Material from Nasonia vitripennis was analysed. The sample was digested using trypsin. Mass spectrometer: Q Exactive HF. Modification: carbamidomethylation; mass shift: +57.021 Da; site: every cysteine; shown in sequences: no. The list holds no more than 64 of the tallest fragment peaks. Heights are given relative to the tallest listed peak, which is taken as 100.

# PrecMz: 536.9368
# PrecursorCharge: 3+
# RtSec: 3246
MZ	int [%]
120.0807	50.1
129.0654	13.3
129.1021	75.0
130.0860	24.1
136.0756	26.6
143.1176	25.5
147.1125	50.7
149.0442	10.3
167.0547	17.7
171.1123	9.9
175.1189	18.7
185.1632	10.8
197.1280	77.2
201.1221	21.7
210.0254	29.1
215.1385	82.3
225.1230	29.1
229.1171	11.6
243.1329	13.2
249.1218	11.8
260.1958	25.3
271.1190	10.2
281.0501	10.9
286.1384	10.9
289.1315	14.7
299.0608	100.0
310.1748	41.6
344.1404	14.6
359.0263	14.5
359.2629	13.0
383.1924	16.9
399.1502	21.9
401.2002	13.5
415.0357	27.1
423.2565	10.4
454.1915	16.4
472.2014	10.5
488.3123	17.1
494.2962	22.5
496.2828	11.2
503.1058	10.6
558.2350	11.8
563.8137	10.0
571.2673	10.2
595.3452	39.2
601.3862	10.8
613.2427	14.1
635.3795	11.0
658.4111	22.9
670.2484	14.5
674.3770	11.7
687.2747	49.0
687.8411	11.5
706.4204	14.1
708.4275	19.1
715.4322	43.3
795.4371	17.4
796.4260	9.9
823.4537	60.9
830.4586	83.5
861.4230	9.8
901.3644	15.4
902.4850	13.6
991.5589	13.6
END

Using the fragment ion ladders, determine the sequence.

The neutral mass of the precursor (m/z 536.9368, 3+) is 1607.789 Da.

The y series is read from the C-terminus and starts from water plus a proton (19.018):
y1 147.1125: +128.0947 = K
y2 310.1748: +163.0623 = Y
y3 423.2565: +113.0817 = L/I
y4 494.2962: +71.0397 = A
y5 595.3452: +101.0490 = T
y6 708.4275: +113.0823 = L/I
y7 823.4537: +115.0262 = D
Final y -> MH+: 785.34 = an unresolved gap

b-ion ladder, read starting at the N-terminus, from a single proton (1.007):
b2 289.1315: +288.1242 = a gap, perhaps C(+57.02) + K
b(n) 558.2350: +269.1035 = an unresolved gap
b(n) 687.2747: +129.0397 = E
b(n) 901.3644: +214.0897 = a gap, perhaps D + V

From b 687.2747, y 823.4537 and the neutral mass: 99.07 = V

Reading, N- to C-terminus: [288.1242 Da][269.1035 Da]EVDLTALYK (unresolved stretches are given as masses). L stands for leucine or isoleucine, which have the same mass.

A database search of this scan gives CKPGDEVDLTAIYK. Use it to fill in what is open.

288.1242 = C[Carbamidomethyl]K (calculated 288.126)
269.1035 = PGD (calculated 269.101)
Total: 1607.787 Da calculated, 1607.789 Da from the precursor.

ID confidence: 0.99
Assignments: 147.1125 is y1, 310.1748 is y2, 423.2565 is y3, 494.2962 is y4, 595.3452 is y5, 708.4275 is y6, 823.4537 is y7, 289.1315 is b2, 558.2350 is b5, 687.2747 is b6, 344.1404 is b6^2, 901.3644 is b8, 129.1021 is y1-H2O, 130.0860 is y1-NH3, 271.1190 is b2-H2O, 670.2484 is b6-NH3, 399.1502 is PGDE internal, 401.2002 is DLTA internal, 613.2427 is PGDEVD internal, 136.0756 is imm Y